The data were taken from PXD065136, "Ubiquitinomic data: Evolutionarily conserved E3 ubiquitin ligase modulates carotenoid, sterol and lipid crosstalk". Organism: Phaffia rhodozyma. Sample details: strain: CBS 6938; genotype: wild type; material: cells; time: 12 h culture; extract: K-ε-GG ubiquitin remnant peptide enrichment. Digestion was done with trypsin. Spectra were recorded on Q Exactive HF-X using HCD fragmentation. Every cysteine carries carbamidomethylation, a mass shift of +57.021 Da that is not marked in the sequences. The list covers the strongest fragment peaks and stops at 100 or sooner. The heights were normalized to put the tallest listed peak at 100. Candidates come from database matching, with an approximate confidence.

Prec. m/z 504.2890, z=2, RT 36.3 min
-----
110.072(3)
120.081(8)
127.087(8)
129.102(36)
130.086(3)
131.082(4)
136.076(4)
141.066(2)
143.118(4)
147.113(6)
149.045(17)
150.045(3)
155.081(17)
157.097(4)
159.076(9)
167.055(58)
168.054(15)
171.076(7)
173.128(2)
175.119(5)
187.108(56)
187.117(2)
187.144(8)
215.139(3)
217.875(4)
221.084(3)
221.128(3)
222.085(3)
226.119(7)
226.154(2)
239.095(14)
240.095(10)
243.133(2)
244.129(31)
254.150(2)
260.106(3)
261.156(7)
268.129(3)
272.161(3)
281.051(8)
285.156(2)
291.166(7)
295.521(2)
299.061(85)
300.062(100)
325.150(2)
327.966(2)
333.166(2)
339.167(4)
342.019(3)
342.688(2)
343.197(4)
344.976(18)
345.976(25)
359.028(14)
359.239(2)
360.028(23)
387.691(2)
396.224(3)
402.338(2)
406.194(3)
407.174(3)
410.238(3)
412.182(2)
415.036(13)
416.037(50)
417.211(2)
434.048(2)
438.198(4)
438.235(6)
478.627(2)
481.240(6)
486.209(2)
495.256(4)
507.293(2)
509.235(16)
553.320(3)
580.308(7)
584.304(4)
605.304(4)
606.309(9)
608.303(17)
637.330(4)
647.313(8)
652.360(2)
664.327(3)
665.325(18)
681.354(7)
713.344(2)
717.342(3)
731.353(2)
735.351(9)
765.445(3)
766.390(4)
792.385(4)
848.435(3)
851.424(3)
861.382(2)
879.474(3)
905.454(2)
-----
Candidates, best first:
#1 KLCVFVNK (confidence 0.90)
Modifications: only the fixed ones | Formula: C46H78N12O11S | Bond coverage: 5 of 7 | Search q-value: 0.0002
Annotated peaks: 120.081 immonium F, 129.102 y1-H2O, 130.086 y1-NH3, 147.113 y1, 244.129 y2-NH3, 254.150 y4^2, 261.156 y2, 343.197 y3-NH3, 507.293 y4, 766.390 y6, 879.474 y7